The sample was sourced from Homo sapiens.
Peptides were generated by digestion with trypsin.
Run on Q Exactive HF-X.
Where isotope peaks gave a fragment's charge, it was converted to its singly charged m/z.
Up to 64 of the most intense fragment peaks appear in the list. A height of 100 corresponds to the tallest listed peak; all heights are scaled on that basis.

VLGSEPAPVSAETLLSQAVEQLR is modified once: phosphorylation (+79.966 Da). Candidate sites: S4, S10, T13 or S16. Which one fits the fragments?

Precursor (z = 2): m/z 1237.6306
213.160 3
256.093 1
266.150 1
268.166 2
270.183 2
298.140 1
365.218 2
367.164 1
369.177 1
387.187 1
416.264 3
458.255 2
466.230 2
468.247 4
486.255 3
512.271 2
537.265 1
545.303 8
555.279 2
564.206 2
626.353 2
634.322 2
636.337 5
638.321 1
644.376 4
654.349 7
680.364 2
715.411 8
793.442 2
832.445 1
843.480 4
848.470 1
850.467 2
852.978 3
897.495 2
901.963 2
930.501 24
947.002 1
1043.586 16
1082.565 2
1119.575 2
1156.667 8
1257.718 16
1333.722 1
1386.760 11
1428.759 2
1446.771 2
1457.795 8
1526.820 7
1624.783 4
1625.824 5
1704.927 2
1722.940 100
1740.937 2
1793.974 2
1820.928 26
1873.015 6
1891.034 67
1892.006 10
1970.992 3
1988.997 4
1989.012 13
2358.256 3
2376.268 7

The modification sits at S10, so the peptide is VLGSEPAPVS[Phospho]AETLLSQAVEQLR. y11 at 1257.718, y12 at 1386.760 and y13 at 1457.795 will fit S10 but will not fit T13. It is S10, and not S4, that fits b7 at 654.349, y16 at 1820.928 and y18 at 1989.012. Ion evidence (y8 at 930.501, y9 at 1043.586 and y11 at 1257.718) fits S10, not S16.

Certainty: almost certain, 99%
Annotated peaks:
ion	m/z
y3	416.264
y4	545.303
y5	644.376
y6	715.411
y7	843.480
y8	930.501
y9	1043.586
y10	1156.667
y11	1257.718
y12	1386.760
y13	1457.795
y14	1624.783
y16	1820.928
y18	1989.012
b2	213.160
b3	270.183
b5	486.255
b7	654.349
b9	850.467
y5-H2O	626.353
y14-H3PO4	1526.820
y16-H3PO4	1722.940
y16-H2O 2+	901.963
y17-H3PO4	1793.974
y17-H3PO4 2+	897.495
y18-H3PO4	1891.034
y18-H2O	1970.992
y21-H3PO4 2+	1082.565
b5-H2O	468.247
b7-H2O	636.337
b9-H2O	832.445
b12-H3PO4	1119.575
b14-H3PO4	1333.722
b15-H3PO4	1446.771
internal PAP	266.150
internal APV	268.166
internal EPA	298.140
internal PAPV	365.218
internal LGSE	387.187
internal PVS[Phospho]AE	564.206